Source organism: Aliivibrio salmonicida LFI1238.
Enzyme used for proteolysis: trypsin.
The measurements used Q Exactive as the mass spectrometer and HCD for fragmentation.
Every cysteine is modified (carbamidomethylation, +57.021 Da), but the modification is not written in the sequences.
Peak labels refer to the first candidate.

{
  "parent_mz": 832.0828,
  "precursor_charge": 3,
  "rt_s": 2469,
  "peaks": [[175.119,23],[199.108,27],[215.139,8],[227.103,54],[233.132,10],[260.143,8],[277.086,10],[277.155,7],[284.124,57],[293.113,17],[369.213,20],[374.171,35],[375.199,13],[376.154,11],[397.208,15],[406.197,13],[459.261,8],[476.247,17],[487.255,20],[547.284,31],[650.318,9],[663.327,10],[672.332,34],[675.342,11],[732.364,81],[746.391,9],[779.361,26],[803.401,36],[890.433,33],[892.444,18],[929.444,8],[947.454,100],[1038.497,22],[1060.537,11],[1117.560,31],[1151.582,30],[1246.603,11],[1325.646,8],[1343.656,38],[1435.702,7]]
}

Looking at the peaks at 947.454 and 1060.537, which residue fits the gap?
Observed difference: 113.083. Matching residue: leucine or isoleucine (L/I). Residue mass: 113.084.

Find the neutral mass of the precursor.
The neutral mass is 2493.227 Da, from (m/z − 1.00728) × 3.

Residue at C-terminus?
Arginine [R].

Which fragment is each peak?
175.119 y1
199.108 internal PE-28
227.103 internal PE
260.143 b2
277.155 internal IY
284.124 internal PEG
293.113 internal YE
374.171 internal PEF
375.199 y3
397.208 internal IPEG
406.197 internal IYE
476.247 y4
487.255 internal PEFI
547.284 y5
650.318 internal PEFIY
663.327 y14-18^2
672.332 y14^2
675.342 y6
732.364 y7
746.391 b6
779.361 internal PEFIYE
803.401 y8
890.433 y9
929.444 y10-18
947.454 y10
1038.497 b8
1060.537 y11
1117.560 y12
1151.582 b9
1246.603 y13
1325.646 y14-18
1343.656 y14

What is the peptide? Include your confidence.
MKPEFIYEIPEGLGSAGQATAER
ID confidence: firm, 99%

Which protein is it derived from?
Uncharacterized protein (VSAL_II0509, B6ERD0), residues 16 to 38.

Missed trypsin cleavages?
No missed cleavages.